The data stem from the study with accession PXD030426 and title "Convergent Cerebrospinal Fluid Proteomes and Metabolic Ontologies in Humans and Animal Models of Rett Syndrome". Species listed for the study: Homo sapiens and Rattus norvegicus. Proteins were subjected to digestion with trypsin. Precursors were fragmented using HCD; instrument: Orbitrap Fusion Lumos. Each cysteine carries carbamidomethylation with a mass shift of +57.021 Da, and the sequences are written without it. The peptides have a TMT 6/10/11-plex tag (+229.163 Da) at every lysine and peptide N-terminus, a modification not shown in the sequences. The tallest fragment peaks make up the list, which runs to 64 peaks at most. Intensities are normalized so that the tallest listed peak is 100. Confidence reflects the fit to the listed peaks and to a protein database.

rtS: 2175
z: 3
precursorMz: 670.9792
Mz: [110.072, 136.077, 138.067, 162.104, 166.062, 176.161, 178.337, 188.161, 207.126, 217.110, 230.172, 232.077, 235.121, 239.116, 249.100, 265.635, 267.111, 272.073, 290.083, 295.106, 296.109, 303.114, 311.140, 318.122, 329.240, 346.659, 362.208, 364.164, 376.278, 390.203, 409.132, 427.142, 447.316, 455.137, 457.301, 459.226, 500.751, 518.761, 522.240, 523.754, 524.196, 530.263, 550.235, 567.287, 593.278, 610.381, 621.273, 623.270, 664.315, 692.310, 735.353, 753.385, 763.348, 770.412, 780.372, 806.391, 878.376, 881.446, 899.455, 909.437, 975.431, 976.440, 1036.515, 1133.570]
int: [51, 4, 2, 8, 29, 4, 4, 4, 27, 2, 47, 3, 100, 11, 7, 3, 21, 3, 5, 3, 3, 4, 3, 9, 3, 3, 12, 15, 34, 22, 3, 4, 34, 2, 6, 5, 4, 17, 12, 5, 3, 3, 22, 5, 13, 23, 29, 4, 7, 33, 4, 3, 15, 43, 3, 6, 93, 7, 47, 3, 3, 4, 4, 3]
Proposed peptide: CCAAADPHECYAK (near certain, 99%)
Mods: only the fixed ones; Elemental formula: C78[13C]8H133N21[15N]2O26S3; Explained intensity: 86%; Backbone bonds with an ion: 12 of 12; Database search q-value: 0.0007; Taxon: Homo sapiens; Neutral mass: 2009.916 Da; Order taken from the database: none
Fragment matches: immonium H (110.072) | immonium Y (136.077) | internal-PH-CO (207.126) | intact tag (230.172) | internal-CA (232.077) | internal-PH (235.121) | internal-HE-CO (239.116) | internal-HE-H2O (249.100) | internal-HE (267.111) | internal-EC-H2O (272.073) | internal-EC (290.083) | internal-CAA (303.114) | a1 (362.208) | internal-PHE (364.164) | y1 (376.278) | b1 (390.203) | internal-HEC-H2O (409.132) | internal-HEC (427.142) | y2 (447.316) | y6²⁺ (518.761) | a2 (522.240) | internal-PHEC (524.196) | b2 (550.235) | y7²⁺ (567.287) | a3 (593.278) | y3 (610.381) | b3 (621.273) | a4 (664.315) | b4 (692.310) | a5 (735.353) | y4-NH3 (753.385) | b5 (763.348) | y4 (770.412) | b6 (878.376) | y5-H2O (881.446) | y5 (899.455) | b7 (975.431) | y6 (1036.515) | y7 (1133.570)